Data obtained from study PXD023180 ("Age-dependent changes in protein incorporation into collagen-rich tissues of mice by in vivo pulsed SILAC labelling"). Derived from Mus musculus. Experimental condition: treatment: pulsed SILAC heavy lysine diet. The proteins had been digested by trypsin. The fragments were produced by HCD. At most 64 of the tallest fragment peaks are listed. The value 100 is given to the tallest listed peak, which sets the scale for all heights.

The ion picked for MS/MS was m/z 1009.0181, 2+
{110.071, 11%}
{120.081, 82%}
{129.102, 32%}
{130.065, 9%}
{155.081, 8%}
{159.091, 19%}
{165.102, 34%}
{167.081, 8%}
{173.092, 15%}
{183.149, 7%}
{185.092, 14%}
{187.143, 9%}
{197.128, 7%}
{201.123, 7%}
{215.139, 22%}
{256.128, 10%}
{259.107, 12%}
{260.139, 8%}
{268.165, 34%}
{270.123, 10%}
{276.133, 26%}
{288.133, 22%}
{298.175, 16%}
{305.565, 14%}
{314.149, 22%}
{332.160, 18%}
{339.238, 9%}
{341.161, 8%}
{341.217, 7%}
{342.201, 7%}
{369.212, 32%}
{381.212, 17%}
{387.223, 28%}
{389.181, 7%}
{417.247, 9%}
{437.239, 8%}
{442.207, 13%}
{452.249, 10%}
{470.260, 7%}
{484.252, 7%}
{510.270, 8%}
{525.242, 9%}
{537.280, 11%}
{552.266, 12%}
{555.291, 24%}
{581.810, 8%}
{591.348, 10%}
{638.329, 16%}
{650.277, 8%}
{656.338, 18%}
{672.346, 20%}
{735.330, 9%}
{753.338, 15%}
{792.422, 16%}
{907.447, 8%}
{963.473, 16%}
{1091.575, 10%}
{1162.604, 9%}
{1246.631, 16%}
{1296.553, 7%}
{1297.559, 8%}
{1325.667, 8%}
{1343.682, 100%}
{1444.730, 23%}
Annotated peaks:
381.212,y3
591.348,y5
792.422,y8
907.447,y9
1246.631,y12
1343.682,y13
672.346,y13++
1444.730,y14
173.092,b2
387.223,b4
1325.667,y13-H2O
155.081,b2-H2O
268.165,b3-H2O
369.212,b4-H2O
555.291,b5-H2O
656.338,b6-H2O
298.175,internal SPI
339.238,internal PIK
389.181,internal TWT
437.239,internal PPLE
552.266,internal PPLED
159.091,Imm-W
Peptide: ATLTWTPPLEDGGSPIKAY (0.99)
Formula: C93H141N21O29 | Monoisotopic mass: 2016.0204 Da | Bonds covered: 9 of 18 | Species: Mus musculus